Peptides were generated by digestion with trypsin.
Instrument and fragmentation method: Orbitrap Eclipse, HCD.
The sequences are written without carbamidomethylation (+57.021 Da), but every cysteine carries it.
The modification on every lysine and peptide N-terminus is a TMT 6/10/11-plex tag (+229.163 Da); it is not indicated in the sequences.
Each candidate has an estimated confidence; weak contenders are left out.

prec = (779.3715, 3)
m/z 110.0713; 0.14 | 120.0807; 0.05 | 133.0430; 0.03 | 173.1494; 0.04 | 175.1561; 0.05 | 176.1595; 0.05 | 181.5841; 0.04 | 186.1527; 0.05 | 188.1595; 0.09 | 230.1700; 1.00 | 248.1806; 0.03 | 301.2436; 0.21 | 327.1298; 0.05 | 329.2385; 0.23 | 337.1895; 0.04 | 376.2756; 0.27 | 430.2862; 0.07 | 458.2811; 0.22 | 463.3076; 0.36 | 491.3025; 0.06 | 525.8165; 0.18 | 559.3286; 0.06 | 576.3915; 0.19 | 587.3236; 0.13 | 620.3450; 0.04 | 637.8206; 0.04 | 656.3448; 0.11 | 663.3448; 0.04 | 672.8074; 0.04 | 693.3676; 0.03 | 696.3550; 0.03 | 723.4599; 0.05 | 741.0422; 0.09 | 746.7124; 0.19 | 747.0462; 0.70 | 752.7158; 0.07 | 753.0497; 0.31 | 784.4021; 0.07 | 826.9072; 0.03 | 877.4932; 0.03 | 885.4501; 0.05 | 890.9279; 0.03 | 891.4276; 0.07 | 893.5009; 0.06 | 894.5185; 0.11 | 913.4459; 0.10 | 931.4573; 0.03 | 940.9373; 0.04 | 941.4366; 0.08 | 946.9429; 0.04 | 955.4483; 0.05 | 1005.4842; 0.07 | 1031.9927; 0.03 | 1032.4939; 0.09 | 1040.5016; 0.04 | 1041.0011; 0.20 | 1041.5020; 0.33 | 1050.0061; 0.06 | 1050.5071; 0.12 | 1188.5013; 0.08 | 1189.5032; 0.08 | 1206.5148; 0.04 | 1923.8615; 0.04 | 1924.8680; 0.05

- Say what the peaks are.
  120.0807 (immonium F), 133.0430 (immonium C(cam)), 230.1700 (tag ion), 301.2436 (a1), 329.2385 (b1), 376.2756 (y1), 430.2862 (a2), 458.2811 (b2), 463.3076 (y2), 525.8165 (y7++), 559.3286 (a3), 576.3915 (y3), 587.3236 (b3), 656.3448 (b4-H3PO4), 663.3448 (y9++), 672.8074 (b9-H3PO4++), 723.4599 (y4), 746.7124 (parent-H3PO4+++), 784.4021 (b5-H3PO4), 877.4932 (y6-NH3), 890.9279 (y13-H3PO4++), 894.5185 (y6), 913.4459 (b6-H3PO4), 955.4483 (y14-H3PO4++), 1188.5013 (b8-H3PO4), 1189.5032 (b8-H3PO4 M+1)

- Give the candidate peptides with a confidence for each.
  VEES[+79.9663]QECDRNGFISK [99%]

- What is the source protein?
  Protein phosphatase PPM4, putative (PF3D7_1249300, Q8I4U1), residues 184 to 198.

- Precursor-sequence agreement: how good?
  Calculated m/z: 779.3713; error: +0.2 ppm.